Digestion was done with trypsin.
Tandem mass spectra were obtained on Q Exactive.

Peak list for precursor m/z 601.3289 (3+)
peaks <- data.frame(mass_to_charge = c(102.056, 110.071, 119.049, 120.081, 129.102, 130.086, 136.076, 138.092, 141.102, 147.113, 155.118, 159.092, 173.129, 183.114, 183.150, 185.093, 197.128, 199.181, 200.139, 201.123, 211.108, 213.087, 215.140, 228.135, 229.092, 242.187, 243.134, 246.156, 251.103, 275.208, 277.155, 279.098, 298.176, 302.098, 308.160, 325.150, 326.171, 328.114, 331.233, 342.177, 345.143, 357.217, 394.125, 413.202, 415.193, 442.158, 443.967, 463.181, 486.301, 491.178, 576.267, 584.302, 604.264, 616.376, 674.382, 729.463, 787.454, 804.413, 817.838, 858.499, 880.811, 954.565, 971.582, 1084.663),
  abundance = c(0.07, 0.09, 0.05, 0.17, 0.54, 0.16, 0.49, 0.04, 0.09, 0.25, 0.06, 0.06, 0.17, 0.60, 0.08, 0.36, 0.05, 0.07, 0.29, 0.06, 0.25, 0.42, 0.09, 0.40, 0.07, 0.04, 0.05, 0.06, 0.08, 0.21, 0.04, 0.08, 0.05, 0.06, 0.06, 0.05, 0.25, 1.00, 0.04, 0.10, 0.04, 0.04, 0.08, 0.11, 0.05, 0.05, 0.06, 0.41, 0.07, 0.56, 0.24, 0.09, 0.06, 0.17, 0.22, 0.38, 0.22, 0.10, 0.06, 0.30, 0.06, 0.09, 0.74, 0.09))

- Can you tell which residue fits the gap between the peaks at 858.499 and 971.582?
  The distance between the peaks is 113.083, which fits the residue mass of leucine or isoleucine (L/I), 113.084.

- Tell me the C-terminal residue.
  That is lysine (K).

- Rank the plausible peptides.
  INPDDYILELNNIKK
Assignment confidence: 0.99
Not ruled out: none

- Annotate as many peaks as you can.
    102.056 immonium E
  129.102 y1-H2O
  130.086 y1-NH3
  136.076 immonium Y
  147.113 y1
  200.139 a2
  211.108 b2-NH3
  228.135 b2
  275.208 y2
  308.160 b3-NH3
  328.114 int PDD
  342.177 int LNN
  394.125 int DDY
  442.158 int NPDD
  486.301 y8^2
  491.178 int PDDY
  604.264 int PDDYI
  616.376 y5
  729.463 y6
  858.499 y7
  954.565 y8-NH3
  971.582 y8
  1084.663 y9

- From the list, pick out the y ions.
  y1, y2, y5, y6, y7, y8 and y9.

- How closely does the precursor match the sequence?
  Calculation gives m/z 601.3280, hence an error of +1.5 ppm.